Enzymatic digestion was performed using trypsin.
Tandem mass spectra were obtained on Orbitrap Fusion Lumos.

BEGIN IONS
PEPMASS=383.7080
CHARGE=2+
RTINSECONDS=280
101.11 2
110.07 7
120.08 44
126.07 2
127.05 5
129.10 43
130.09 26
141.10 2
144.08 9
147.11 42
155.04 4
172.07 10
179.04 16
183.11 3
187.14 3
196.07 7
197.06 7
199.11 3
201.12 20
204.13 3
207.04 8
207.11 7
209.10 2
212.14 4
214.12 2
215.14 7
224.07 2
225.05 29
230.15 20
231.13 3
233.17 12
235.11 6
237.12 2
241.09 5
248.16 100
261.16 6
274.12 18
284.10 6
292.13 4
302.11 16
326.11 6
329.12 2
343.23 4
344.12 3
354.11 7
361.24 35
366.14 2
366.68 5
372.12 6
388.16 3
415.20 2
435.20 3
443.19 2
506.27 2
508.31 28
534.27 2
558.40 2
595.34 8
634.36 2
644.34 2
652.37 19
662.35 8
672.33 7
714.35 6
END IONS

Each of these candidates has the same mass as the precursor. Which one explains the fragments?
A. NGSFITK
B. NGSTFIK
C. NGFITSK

Answer: A (NGSFITK). Tally of matched b and y ions: 7 for A, 5 for B and 4 for C.

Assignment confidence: confident
Ions assigned:
147.11	y1 +K
248.16	y2 +T
361.24	y3 +I
508.31	y4 +F
595.34	y5 +S
652.37	y6 +G
172.07	b2 +NG
129.10	y1-H2O
130.09	y1-NH3
230.15	y2-H2O
231.13	y2-NH3
343.23	y3-H2O
634.36	y6-H2O
155.04	b2-NH3
241.09	b3-H2O
388.16	b4-H2O
144.08	a2
187.14	int. IT-CO
207.11	int. SF-CO
215.14	int. IT
233.17	int. FI-CO
235.11	int. SF
261.16	int. FI
274.12	int. GSF-H2O
292.13	int. GSF
101.11	imm K
120.08	imm F